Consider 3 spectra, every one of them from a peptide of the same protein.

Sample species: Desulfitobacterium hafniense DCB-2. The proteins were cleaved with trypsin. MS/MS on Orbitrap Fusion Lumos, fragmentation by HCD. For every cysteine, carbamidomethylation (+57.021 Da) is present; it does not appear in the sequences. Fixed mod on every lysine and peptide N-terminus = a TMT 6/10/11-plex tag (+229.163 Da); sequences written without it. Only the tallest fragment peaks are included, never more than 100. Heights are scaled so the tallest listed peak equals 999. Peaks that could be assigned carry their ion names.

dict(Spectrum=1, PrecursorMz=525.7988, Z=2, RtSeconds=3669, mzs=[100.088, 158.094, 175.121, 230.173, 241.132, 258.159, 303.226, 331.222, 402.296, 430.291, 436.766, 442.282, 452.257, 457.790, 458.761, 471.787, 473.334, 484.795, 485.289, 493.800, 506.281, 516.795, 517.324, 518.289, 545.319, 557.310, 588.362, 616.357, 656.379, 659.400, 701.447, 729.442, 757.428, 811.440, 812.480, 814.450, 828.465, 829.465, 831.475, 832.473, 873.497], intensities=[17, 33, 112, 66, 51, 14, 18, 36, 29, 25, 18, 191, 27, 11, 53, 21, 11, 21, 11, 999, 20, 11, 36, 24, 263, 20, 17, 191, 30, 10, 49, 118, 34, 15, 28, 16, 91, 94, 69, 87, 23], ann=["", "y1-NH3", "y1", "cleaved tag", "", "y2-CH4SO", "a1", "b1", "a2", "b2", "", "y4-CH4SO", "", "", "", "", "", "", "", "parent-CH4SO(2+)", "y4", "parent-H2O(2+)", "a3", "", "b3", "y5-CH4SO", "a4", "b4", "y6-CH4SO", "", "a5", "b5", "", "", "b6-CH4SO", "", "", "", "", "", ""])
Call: TVDALM[+15.9949]R - firm, 99%

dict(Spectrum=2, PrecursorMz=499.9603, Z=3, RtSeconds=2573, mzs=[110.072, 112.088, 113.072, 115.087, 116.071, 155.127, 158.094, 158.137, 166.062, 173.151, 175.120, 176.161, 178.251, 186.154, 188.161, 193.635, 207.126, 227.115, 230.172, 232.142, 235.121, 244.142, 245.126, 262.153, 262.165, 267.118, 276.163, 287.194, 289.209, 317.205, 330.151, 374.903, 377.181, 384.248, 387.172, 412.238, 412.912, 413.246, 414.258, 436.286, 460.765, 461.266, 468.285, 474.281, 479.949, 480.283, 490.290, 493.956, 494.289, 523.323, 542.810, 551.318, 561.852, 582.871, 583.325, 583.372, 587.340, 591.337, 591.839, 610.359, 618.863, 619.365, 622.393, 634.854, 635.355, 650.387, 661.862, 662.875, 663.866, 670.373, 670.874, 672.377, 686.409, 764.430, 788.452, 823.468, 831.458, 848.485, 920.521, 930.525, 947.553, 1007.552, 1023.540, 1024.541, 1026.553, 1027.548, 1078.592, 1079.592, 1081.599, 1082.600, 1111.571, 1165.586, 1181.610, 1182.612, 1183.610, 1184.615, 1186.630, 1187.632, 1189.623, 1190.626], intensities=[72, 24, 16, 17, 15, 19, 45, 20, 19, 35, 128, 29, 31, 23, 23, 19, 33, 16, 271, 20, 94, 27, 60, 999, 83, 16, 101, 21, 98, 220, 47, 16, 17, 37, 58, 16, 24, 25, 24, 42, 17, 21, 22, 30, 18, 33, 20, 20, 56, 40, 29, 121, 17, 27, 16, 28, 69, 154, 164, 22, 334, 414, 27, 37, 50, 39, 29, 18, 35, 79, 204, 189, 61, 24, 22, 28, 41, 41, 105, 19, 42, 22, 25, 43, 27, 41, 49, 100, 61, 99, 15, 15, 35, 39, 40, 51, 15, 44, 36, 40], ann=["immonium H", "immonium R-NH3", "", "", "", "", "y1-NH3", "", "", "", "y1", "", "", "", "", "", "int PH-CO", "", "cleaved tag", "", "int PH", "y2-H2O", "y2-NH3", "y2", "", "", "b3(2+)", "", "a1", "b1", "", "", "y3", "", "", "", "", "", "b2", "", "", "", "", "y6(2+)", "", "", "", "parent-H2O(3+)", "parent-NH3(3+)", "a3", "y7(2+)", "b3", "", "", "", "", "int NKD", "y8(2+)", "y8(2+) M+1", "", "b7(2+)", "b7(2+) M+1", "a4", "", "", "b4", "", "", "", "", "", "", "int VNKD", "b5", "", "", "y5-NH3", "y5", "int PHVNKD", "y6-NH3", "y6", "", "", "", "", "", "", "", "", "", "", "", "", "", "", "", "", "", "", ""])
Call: SPHVNKDSR - firm, 99%

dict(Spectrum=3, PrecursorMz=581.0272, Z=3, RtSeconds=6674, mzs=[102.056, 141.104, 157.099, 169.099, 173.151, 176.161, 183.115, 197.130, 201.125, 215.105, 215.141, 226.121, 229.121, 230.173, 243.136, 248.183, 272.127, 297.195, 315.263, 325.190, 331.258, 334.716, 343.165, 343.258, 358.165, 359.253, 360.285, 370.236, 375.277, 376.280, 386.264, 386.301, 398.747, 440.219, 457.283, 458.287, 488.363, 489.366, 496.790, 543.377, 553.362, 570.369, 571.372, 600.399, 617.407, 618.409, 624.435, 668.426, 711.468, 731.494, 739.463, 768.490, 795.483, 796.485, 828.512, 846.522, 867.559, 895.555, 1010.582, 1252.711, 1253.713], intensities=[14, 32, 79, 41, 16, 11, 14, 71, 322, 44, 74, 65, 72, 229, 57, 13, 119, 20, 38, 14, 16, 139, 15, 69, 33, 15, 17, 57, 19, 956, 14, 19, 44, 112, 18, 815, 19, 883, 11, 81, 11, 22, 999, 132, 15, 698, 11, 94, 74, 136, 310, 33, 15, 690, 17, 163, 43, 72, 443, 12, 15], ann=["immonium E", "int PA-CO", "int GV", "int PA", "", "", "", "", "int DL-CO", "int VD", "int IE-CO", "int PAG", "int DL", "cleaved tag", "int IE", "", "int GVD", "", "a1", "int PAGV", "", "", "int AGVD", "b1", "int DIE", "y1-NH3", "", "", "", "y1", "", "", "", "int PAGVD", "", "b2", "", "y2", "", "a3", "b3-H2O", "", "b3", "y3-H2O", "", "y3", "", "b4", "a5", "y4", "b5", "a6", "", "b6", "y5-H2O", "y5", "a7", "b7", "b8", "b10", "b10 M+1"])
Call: LDLPAGVDIEIK - firm, 99%

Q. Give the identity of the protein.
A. Small ribosomal subunit protein uS10 (rpsJ, B8G1W5).

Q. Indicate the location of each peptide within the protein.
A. SPHVNKDSR (54-62), TVDALMR (83-89), LDLPAGVDIEIK (90-101).

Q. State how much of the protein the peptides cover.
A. The covered part amounts to 28 of 102 residues (27%).